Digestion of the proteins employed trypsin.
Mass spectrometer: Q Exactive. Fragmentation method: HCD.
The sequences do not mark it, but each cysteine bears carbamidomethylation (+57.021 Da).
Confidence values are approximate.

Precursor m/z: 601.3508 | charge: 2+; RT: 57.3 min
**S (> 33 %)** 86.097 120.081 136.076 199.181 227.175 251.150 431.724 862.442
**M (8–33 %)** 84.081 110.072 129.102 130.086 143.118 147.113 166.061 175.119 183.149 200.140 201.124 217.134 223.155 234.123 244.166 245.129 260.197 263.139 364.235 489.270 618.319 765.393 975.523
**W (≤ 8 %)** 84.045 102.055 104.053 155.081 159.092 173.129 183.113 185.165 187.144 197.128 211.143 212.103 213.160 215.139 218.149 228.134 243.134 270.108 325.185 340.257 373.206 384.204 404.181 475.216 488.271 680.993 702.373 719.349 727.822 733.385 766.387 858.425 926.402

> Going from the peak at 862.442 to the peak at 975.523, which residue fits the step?
The gap amounts to 113.081; the matching residue is leucine or isoleucine (L/I) at residue mass 113.084.

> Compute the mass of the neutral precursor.
1200.687 Da, obtained as 2 × (m/z − 1.00728).

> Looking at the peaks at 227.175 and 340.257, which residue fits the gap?
The spacing of 113.082 matches leucine or isoleucine (L/I), whose residue mass is 113.084.

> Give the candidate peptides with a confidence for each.
IIIPFESNIR
Confidence: almost certain, 99%

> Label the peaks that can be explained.
84.045 [imm E-H2O]; 86.097 [imm L/I]; 102.055 [imm E]; 120.081 [imm F]; 175.119 [y1]; 183.149 [internal IP-CO]; 199.181 [a2]; 200.140 [internal NI-CO]; 211.143 [internal IP]; 217.134 [internal PF-CO]; 227.175 [b2]; 228.134 [internal NI]; 245.129 [internal PF]; 340.257 [b3]; 431.724 [y7^2]; 488.271 [y8^2]; 489.270 [y4]; 618.319 [y5]; 765.393 [y6]; 862.442 [y7]; 975.523 [y8]

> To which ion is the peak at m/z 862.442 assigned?
m/z 862.442 is labelled y7, which refers to the last 7 residues (PFESNIR), charge 1+.

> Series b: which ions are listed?
b2 and b3.

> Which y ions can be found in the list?
y1, y4, y5, y6, y7 and y8.